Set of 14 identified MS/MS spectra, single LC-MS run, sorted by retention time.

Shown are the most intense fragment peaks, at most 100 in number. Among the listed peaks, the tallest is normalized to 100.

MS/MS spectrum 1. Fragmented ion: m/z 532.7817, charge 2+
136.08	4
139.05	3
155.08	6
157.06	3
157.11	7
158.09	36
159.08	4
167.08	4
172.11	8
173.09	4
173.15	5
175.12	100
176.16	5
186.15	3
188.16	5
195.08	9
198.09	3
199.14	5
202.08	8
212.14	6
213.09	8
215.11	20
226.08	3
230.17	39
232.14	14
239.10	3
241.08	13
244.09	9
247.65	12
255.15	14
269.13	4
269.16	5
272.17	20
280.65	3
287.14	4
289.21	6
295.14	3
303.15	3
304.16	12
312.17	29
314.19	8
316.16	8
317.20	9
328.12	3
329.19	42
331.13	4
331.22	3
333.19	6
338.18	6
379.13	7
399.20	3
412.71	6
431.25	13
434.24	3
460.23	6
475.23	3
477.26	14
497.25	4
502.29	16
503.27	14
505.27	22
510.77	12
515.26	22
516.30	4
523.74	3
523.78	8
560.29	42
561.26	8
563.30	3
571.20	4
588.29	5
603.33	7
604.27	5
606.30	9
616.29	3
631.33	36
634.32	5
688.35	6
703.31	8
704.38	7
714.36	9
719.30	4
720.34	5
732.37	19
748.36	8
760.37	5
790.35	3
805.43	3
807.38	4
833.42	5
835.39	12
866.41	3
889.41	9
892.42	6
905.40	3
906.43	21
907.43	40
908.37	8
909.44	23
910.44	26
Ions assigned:
- 157.11: y1-18
- 158.09: y1-17
- 175.12: y1
- 215.11: y2-17
- 230.17: intact tag
- 232.14: y2
- 289.21: a1
- 316.16: y3-17
- 317.20: b1
- 333.19: y3
- 431.25: b2
- 434.24: y4
- 505.27: y5
- 523.78: precursor-18^2+
- 560.29: b3
- 603.33: a4
- 631.33: b4
- 634.32: y6
- 704.38: a5
- 714.36: b5-18
- 732.37: b5
- 748.36: y7
- 805.43: a6
- 833.42: b6
Peptide: (+229.16)-SNEATTGR
Estimated probability: 99%
Also possible: none
Modified residues: a TMT 6/10/11-plex tag on the N-terminus
Explained intensity: 41%
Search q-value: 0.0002

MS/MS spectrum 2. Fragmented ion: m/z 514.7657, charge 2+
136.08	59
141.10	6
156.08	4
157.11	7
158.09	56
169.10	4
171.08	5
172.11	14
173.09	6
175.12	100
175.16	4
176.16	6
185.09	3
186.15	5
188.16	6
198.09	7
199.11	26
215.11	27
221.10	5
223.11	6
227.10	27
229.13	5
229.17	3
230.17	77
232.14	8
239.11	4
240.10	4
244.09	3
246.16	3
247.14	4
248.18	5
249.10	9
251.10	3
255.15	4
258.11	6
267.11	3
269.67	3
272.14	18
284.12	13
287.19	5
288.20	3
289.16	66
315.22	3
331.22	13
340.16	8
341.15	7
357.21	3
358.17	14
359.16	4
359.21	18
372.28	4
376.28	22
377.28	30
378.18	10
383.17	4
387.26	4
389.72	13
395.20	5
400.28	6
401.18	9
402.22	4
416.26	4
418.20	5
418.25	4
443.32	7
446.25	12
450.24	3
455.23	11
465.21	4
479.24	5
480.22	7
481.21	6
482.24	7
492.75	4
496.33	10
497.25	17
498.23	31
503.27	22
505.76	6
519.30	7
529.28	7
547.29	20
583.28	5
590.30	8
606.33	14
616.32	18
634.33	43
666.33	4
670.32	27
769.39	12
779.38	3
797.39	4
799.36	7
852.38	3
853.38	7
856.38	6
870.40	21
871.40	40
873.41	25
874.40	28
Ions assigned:
- 136.08: imm. Y
- 157.11: y1-18
- 158.09: y1-17
- 175.12: y1
- 215.11: y2-17
- 230.17: intact tag
- 232.14: y2
- 331.22: a1
- 359.21: b1
- 378.18: y3-17
- 395.20: y3
- 418.25: a2
- 446.25: b2
- 465.21: y4-17
- 482.24: y4
- 505.76: precursor-18^2+
- 519.30: a3
- 529.28: b3-18
- 547.29: b3
- 583.28: y5
- 606.33: a4
- 616.32: b4-18
- 634.33: b4
- 670.32: y6
- 769.39: a5
- 779.38: b5-18
- 797.39: b5
Peptide: (+229.16)-ESTSYGR
Estimated probability: 99%
Also possible: none
Modified residues: a TMT 6/10/11-plex tag on the N-terminus
Explained intensity: 45%
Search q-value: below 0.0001

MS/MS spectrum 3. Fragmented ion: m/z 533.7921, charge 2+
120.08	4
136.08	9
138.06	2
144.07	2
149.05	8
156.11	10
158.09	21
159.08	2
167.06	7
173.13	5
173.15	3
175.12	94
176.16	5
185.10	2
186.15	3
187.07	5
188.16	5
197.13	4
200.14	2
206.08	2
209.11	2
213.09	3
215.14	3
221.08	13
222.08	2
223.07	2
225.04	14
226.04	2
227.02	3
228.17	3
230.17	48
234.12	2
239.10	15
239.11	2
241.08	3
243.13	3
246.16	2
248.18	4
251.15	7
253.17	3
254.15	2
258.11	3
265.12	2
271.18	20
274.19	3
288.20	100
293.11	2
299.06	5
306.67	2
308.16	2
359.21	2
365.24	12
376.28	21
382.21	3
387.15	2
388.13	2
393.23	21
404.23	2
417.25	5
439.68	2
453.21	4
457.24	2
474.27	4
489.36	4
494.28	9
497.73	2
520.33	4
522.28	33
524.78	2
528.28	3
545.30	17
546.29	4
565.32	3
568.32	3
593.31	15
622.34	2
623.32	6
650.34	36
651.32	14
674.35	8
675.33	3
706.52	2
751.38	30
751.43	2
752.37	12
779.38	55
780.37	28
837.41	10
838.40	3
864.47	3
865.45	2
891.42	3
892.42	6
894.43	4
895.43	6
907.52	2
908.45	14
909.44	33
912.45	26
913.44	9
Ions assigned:
- 136.08: imm. Y
- 158.09: y1-17
- 159.08: int GE-28
- 175.12: y1
- 187.07: int GE
- 215.14: int EI-28
- 230.17: intact tag
- 243.13: int EI
- 258.11: int EAG
- 271.18: y2-17
- 288.20: y2
- 365.24: a1
- 387.15: int EAGE
- 393.23: b1
- 417.25: y3
- 457.24: y4-17
- 474.27: y4
- 494.28: a2
- 522.28: b2
- 524.78: precursor-18^2+
- 528.28: y5-17
- 545.30: y5
- 565.32: a3
- 593.31: b3
- 622.34: a4
- 650.34: b4
- 674.35: y6
- 751.38: a5
- 779.38: b5
Peptide: (+229.16)-YEAGEIR
Estimated probability: 99%
Also possible: none
Modified residues: a TMT 6/10/11-plex tag on the N-terminus
Explained intensity: 58%
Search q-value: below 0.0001

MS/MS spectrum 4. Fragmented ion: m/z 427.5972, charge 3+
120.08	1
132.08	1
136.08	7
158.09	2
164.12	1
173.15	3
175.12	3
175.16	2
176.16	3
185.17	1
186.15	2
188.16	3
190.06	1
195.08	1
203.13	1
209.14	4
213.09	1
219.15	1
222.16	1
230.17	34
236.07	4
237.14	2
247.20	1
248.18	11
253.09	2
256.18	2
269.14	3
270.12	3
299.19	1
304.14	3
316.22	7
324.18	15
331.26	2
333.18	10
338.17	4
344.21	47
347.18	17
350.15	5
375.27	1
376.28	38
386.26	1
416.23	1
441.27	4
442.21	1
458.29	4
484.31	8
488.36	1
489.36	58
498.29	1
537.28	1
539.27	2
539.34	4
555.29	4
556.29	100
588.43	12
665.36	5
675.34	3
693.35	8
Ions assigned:
- 209.14: int HV-28
- 213.09: int PD
- 230.17: intact tag
- 237.14: int HV
- 253.09: int DH
- 316.22: a1
- 338.17: b4-18^2+
- 344.21: b1
- 347.18: b4^2+
- 350.15: int PDH
- 376.28: y1
- 441.27: b2
- 489.36: y2
- 539.27: b3-17
- 556.29: b3
- 588.43: y3
- 665.36: a4
- 675.34: b4-18
- 693.35: b4
Peptide: (+229.16)-NPDHVLK(+229.16)
Estimated probability: 99%
Also possible: none
Modified residues: a TMT 6/10/11-plex tag on the N-terminus and a TMT 6/10/11-plex tag on K7
Explained intensity: 75%
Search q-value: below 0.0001

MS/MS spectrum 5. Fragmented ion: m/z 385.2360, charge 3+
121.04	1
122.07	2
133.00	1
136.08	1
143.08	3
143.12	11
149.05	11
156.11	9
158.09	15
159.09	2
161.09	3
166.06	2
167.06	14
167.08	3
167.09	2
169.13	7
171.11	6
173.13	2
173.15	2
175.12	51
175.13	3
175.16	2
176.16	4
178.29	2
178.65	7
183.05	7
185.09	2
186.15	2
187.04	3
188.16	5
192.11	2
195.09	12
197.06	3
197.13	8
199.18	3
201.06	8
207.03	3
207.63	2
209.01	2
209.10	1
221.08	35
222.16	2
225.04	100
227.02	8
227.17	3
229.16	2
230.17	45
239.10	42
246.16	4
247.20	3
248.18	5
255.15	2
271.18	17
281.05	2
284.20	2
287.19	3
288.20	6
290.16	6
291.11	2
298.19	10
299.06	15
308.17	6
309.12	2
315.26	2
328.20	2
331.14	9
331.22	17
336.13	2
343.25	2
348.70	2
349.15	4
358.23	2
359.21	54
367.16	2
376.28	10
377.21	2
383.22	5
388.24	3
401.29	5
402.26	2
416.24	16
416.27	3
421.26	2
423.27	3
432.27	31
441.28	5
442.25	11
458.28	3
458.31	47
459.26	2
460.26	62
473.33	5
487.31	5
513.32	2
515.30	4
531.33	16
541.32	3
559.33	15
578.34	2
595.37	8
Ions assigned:
- 143.12: int GL-28
- 158.09: y1-17
- 167.09: int HG-28
- 171.11: int GL
- 175.12: y1
- 195.09: int HG
- 199.18: int LL-28
- 227.17: int LL
- 230.17: intact tag
- 271.18: y2-17
- 284.20: int GLL
- 288.20: y2
- 298.19: y5^2+
- 308.17: int HGL
- 331.22: a1
- 348.70: b4^2+
- 359.21: b1
- 377.21: b5^2+
- 401.29: y3
- 421.26: int HGLL
- 432.27: a2
- 441.28: y4-17
- 442.25: b2-18
- 458.31: y4
- 460.26: b2
- 531.33: a3
- 541.32: b3-18
- 559.33: b3
- 578.34: y5-17
- 595.37: y5
Peptide: (+229.16)-ETVHGLLR
Estimated probability: 99%
Also possible: none
Modified residues: a TMT 6/10/11-plex tag on the N-terminus
Explained intensity: 51%
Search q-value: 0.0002

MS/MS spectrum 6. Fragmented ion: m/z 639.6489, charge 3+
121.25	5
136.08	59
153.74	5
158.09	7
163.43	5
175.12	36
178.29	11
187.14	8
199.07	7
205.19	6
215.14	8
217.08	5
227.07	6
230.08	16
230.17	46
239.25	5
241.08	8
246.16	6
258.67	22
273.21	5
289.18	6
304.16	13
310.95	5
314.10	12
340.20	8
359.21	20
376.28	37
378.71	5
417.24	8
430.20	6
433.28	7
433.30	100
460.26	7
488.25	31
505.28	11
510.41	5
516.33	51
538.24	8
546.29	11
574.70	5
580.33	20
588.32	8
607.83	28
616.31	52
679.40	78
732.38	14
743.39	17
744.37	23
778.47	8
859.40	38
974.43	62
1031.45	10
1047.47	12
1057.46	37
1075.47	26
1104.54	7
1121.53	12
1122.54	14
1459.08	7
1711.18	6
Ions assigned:
- 136.08: imm. Y
- 199.07: int DT-18
- 217.08: int DT
- 230.17: intact tag
- 359.21: b1
- 376.28: y1
- 433.30: y2
- 460.26: a2
- 488.25: b2
- 516.33: y3-64
- 580.33: y3
- 588.32: a3
- 616.31: b3
- 679.40: y4-64
- 743.39: y4
- 744.37: b4
- 778.47: y5-64
- 859.40: b5
- 974.43: b6
- 1047.47: a7
- 1057.46: b7-18
- 1075.47: b7
Peptide: (+229.16)-EEQQDDTVYM(+15.99)GK(+229.16)
Estimated probability: 99%
Also possible: none
Modified residues: a TMT 6/10/11-plex tag on the N-terminus, oxidation on M10 and a TMT 6/10/11-plex tag on K12
Explained intensity: 67%
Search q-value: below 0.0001

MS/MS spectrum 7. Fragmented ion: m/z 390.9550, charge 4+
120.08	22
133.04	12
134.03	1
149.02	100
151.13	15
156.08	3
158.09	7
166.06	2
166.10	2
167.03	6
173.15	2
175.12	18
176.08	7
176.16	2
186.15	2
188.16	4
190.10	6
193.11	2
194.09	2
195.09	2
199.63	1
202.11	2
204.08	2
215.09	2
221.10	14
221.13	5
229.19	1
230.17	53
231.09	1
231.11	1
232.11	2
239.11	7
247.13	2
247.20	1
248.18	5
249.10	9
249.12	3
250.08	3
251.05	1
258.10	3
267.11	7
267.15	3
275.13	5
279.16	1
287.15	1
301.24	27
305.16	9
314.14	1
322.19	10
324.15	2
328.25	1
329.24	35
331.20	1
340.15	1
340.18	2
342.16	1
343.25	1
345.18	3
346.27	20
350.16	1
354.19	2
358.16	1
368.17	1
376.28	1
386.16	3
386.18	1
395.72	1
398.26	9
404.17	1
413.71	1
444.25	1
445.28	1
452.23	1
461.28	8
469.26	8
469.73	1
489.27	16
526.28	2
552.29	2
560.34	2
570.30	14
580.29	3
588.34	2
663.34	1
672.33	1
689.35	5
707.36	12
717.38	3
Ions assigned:
- 120.08: imm. F
- 133.04: imm. C(cam)
- 158.09: y1-17
- 175.12: y1
- 230.17: intact tag
- 301.24: a1
- 305.16: y2-17
- 322.19: y2
- 329.24: b1
- 345.18: y5-18^2+
- 354.19: y5^2+
- 368.17: int HTF-18
- 386.16: int EHH-18
- 386.18: int HTF
- 404.17: int EHH
- 413.71: y6-18^2+
- 452.23: y3-17
- 461.28: a2
- 469.26: y3
- 489.27: b2
- 552.29: y4-18
- 560.34: a3
- 570.30: y4
- 588.34: b3
- 689.35: y5-18
- 707.36: y5
- 717.38: b4
Peptide: (+229.16)-VC(+57.02)VEHHTFFR
Estimated probability: 99%
Also possible: none
Modified residues: a TMT 6/10/11-plex tag on the N-terminus and carbamidomethylation on C2
Explained intensity: 48%
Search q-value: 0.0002

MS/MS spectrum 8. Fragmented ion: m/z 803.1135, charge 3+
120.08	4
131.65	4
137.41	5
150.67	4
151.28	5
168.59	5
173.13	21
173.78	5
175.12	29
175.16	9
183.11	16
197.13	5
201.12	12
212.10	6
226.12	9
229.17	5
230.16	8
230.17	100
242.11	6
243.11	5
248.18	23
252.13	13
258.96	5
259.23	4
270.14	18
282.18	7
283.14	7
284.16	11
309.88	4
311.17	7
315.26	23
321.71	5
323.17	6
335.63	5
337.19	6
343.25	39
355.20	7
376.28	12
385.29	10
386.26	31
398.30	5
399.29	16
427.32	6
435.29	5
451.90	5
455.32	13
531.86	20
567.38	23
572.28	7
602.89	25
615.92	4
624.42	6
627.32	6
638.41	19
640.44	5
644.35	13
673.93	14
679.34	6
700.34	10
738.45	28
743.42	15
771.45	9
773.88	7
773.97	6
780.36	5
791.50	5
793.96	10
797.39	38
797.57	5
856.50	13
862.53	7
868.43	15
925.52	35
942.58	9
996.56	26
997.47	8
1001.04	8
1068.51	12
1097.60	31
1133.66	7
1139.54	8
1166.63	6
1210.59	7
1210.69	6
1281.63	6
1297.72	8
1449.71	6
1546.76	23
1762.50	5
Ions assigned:
- 175.12: y1
- 226.12: int APG
- 230.17: intact tag
- 283.14: int PGAG
- 311.17: int PAAA
- 315.26: a1
- 337.19: int PPAA
- 343.25: b1
- 399.29: b3^2+
- 531.86: b6^2+
- 567.38: b7^2+
- 572.28: y6-64
- 602.89: b8^2+
- 638.41: b9^2+
- 673.93: b10^2+
- 700.34: y8-64
- 738.45: b11^2+
- 773.97: b12^2+
- 791.50: int PK(+229.16)PPAA
- 797.39: y9-64
- 797.57: b3
- 868.43: y10-64
- 997.47: y11-64
- 1068.51: y12-64
- 1139.54: y13-64
- 1210.59: y14-64
- 1449.71: y17-64
- 1546.76: y18-64
Peptide: (+229.16)-LPK(+229.16)PPAAAAAEAPGAGAGM(+15.99)ER
Estimated probability: 99%
Also possible: none
Modified residues: a TMT 6/10/11-plex tag on the N-terminus, a TMT 6/10/11-plex tag on K3 and oxidation on M19
Explained intensity: 47%
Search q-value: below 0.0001

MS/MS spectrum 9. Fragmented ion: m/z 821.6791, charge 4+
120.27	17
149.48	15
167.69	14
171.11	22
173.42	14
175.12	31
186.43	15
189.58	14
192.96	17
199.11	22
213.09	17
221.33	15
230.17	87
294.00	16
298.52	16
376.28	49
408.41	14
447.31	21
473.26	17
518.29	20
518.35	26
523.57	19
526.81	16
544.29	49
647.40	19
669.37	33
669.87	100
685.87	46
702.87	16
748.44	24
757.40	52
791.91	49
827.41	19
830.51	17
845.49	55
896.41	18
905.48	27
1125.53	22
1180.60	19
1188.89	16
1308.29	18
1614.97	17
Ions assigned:
- 230.17: intact tag
- 376.28: y1
- 447.31: y2
- 473.26: b3
- 518.35: y3
- 544.29: b4
- 647.40: y4
- 685.87: b10^2+
- 748.44: y5
- 791.91: b12^2+
- 827.41: b7
- 845.49: y6
- 905.48: b14^2+
Peptide: (+229.16)-GEGAPGEEGK(+229.16)PDVQSVGEQEPTEAAK(+229.16)
Estimated probability: 90%
Also possible: none
Modified residues: a TMT 6/10/11-plex tag on the N-terminus, a TMT 6/10/11-plex tag on K10 and a TMT 6/10/11-plex tag on K26
Explained intensity: 43%
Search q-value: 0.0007

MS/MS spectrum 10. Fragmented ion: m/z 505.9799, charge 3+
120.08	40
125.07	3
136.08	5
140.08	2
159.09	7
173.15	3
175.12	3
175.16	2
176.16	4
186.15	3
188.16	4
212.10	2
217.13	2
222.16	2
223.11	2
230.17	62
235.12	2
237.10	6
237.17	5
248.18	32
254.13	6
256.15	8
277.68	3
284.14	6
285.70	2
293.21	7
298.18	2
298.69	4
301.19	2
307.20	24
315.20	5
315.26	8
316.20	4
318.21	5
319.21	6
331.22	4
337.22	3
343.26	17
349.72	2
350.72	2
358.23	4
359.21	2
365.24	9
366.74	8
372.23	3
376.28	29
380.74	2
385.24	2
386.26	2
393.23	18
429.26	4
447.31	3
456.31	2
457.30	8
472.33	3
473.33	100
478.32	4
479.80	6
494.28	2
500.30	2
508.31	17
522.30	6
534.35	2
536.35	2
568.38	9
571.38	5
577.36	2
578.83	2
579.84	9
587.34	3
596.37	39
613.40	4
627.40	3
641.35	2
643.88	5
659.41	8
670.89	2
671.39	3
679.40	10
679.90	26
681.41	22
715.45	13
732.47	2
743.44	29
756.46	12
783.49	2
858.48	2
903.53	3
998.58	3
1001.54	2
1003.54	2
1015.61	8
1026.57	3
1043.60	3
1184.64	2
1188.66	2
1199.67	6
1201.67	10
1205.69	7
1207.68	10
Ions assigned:
- 120.08: imm. F
- 159.09: imm. W
- 230.17: intact tag
- 237.17: y2^2+
- 256.15: int PW-28
- 284.14: int PW
- 298.69: b3-17^2+
- 307.20: b3^2+
- 315.26: a1
- 343.26: b1
- 372.23: b4-17^2+
- 376.28: y1
- 380.74: b4^2+
- 429.26: b5^2+
- 457.30: b2
- 473.33: y2
- 500.30: precursor-17^3+
- 522.30: b6^2+
- 578.83: y7-17^2+
- 587.34: y7^2+
- 596.37: b3-17
- 613.40: b3
- 659.41: y3
- 743.44: b4-17
- 756.46: y4
- 903.53: y5
- 1015.61: a6
- 1026.57: b6-17
- 1043.60: b6
Peptide: (+229.16)-INRFPWPK(+229.16)
Estimated probability: 99%
Also possible: none
Modified residues: a TMT 6/10/11-plex tag on the N-terminus and a TMT 6/10/11-plex tag on K8
Explained intensity: 55%
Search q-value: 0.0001

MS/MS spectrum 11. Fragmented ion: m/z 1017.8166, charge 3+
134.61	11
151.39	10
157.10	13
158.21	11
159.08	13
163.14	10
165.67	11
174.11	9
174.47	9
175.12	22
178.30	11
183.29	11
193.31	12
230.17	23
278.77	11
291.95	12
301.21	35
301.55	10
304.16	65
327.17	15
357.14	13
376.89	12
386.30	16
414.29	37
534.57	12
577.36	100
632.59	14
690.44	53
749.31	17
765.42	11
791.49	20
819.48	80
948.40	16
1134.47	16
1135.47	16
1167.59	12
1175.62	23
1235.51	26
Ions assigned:
- 157.10: int GV
- 159.08: int TG
- 175.12: y1
- 230.17: intact tag
- 301.21: b1
- 304.16: y2
- 327.17: int PTQ
- 357.14: int PSDG
- 386.30: a2
- 414.29: b2
- 577.36: b3
- 690.44: b4
- 749.31: y6
- 791.49: a5
- 819.48: b5
- 948.40: y8
- 1134.47: y10
- 1135.47: y10 M+1
- 1175.62: b9
- 1235.51: y11
Peptide: (+229.16)-ALYLEPSDGVSPTQETGEAQSQDDER
Estimated probability: 90%
Also possible: none
Modified residues: a TMT 6/10/11-plex tag on the N-terminus
Explained intensity: 76%
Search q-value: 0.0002

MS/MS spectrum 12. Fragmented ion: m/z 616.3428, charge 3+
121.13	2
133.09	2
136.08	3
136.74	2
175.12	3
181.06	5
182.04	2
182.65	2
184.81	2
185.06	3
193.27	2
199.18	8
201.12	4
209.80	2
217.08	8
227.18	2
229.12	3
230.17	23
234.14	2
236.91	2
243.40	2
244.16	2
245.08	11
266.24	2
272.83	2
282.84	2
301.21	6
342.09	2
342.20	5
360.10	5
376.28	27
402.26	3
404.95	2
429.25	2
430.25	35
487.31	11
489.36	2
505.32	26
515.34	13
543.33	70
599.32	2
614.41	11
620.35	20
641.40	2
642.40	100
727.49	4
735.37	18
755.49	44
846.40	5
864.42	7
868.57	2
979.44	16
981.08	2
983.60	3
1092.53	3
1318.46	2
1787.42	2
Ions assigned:
- 199.18: int LI-28
- 201.12: int ID-28
- 217.08: int DE-28
- 227.18: int LI
- 229.12: int ID
- 230.17: intact tag
- 244.16: y2-18^2+
- 245.08: int DE
- 301.21: b1
- 342.09: int DED-18
- 342.20: int ELV
- 360.10: int DED
- 376.28: y1
- 402.26: a2
- 430.25: b2
- 487.31: y2-18
- 505.32: y2
- 515.34: a3
- 543.33: b3
- 614.41: a4
- 620.35: y3
- 642.40: b4
- 727.49: a5
- 735.37: y4
- 755.49: b5
- 846.40: y5-18
- 864.42: y5
- 868.57: b6
- 979.44: y6
- 983.60: b7
- 1092.53: y7
Peptide: (+229.16)-AELVLIDEDDEK(+229.16)
Estimated probability: 99%
Also possible: none
Modified residues: a TMT 6/10/11-plex tag on the N-terminus and a TMT 6/10/11-plex tag on K12
Explained intensity: 89%
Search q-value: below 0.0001

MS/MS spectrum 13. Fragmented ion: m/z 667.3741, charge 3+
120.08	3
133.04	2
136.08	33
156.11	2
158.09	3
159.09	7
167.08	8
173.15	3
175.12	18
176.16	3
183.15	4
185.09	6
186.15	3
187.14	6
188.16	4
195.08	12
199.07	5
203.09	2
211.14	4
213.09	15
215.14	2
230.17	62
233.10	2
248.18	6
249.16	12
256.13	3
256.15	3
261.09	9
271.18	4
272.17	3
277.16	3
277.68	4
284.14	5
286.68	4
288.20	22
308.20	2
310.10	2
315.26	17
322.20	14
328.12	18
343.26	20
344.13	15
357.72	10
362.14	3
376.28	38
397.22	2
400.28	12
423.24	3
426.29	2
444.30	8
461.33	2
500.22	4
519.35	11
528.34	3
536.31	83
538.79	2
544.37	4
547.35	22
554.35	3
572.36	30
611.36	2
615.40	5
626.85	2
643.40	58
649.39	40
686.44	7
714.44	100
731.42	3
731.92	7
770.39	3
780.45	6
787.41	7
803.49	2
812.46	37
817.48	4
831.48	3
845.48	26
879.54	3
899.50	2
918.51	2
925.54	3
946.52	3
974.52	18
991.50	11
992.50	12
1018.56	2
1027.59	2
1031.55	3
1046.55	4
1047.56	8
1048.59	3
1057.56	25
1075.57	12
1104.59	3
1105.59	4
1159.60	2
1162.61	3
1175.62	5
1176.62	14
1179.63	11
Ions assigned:
- 133.04: imm. C(cam)
- 136.08: imm. Y
- 187.14: int TI-28
- 203.09: int AM
- 215.14: int TI
- 230.17: intact tag
- 233.10: int ME-28
- 249.16: int IY-28
- 261.09: int ME
- 277.16: int IY
- 315.26: a1
- 343.26: b1
- 344.13: int MET-18
- 362.14: int MET
- 376.28: y1
- 426.29: b2-18
- 444.30: b2
- 536.31: y2
- 544.37: a3
- 554.35: b3-18
- 572.36: b3
- 615.40: a4
- 643.40: b4
- 649.39: y3
- 686.44: a5
- 714.44: b5
- 770.39: y11-17^2+
- 812.46: y4
- 817.48: a6
- 845.48: b6
- 925.54: y5
- 946.52: a7
- 974.52: b7
- 1057.56: b8-18
- 1075.57: b8
Peptide: (+229.16)-ITQAAMETIYLC(+57.02)K(+229.16)
Estimated probability: 99%
Also possible: none
Modified residues: a TMT 6/10/11-plex tag on the N-terminus, carbamidomethylation on C12 and a TMT 6/10/11-plex tag on K13
Explained intensity: 64%
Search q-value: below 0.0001

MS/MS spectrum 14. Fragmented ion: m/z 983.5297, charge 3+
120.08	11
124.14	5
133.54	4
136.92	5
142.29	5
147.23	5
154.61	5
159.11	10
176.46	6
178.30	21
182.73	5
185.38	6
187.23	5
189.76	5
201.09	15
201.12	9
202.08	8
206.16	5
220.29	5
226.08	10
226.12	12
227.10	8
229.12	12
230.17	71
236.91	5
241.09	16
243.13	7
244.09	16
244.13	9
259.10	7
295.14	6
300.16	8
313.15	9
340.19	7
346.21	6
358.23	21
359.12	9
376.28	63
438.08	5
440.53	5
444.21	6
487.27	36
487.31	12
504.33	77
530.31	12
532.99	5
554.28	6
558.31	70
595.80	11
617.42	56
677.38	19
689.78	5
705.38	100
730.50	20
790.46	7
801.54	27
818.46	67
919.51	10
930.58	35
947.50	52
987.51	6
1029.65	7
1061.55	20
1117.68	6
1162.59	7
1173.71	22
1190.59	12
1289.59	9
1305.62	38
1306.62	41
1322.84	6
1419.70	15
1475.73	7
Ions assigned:
- 120.08: imm. F
- 201.09: int EA
- 201.12: int DL-28
- 202.08: int NS
- 226.08: int EN-18
- 226.12: int SVG-18
- 229.12: int DL
- 230.17: intact tag
- 241.09: int GNS-18
- 243.13: int LE
- 244.09: int EN
- 244.13: int SVG
- 259.10: int GNS
- 300.16: int VEA
- 358.23: b1
- 359.12: int NED
- 376.28: y1
- 487.27: b2
- 487.31: y2-17
- 504.33: y2
- 530.31: a3
- 558.31: b3
- 617.42: y3
- 677.38: a4
- 705.38: b4
- 730.50: y4
- 790.46: a5
- 801.54: y5
- 818.46: b5
- 919.51: a6
- 930.58: y6
- 947.50: b6
- 1029.65: y7
- 1061.55: b7
- 1162.59: a8
- 1173.71: y9
- 1190.59: b8
- 1305.62: b9
- 1306.62: b9 M+1
- 1475.73: b11
Peptide: (+229.16)-QEAFLENEDLGNSVGSVEALLQK(+229.16)
Estimated probability: 99%
Also possible: none
Modified residues: a TMT 6/10/11-plex tag on the N-terminus and a TMT 6/10/11-plex tag on K23
Explained intensity: 83%
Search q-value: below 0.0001

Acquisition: Origin (species): Mus musculus. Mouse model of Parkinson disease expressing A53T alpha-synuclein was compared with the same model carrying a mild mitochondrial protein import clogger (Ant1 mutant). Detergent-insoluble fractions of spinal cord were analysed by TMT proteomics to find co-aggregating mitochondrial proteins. Conditions of this sample: material: spinal cord, Triton X-100 insoluble fraction; extract: 0.5% Triton X-100 insoluble fraction. For digestion, trypsin was used. These spectra were measured on Orbitrap Fusion Lumos.